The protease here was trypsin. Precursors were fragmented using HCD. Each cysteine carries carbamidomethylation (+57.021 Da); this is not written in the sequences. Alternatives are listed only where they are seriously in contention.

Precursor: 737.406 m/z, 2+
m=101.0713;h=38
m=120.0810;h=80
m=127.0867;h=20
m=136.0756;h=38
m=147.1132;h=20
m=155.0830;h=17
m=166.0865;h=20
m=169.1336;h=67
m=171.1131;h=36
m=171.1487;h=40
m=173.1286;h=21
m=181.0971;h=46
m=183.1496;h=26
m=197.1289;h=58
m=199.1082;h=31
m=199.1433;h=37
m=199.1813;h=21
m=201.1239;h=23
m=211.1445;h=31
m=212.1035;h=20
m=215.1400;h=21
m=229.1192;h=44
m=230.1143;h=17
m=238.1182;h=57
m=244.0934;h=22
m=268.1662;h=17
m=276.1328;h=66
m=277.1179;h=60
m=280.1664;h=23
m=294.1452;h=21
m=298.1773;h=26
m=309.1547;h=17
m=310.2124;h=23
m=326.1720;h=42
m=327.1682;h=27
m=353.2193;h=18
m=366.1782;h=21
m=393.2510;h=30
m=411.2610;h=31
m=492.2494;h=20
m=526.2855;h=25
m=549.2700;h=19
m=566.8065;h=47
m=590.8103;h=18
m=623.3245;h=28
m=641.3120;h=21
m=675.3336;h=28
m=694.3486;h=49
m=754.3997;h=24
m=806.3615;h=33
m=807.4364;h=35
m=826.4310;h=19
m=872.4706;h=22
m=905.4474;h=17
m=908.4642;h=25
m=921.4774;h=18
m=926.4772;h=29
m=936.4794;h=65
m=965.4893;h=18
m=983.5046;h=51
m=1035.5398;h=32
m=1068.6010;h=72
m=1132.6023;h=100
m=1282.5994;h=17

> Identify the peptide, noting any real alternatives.
IDIPVELALM(+15.99)TSR
Certainty: 99%
Other contenders: nothing close

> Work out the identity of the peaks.
a2 (201.1239), b2 (229.1192), int. IPV (310.2124), int. DIP (326.1720), y10++ (566.8065), y5 (623.3245), y6 (694.3486), y7 (807.4364), y8 (936.4794), y9 (1035.5398), y10-CH4SO (1068.6010), y10 (1132.6023)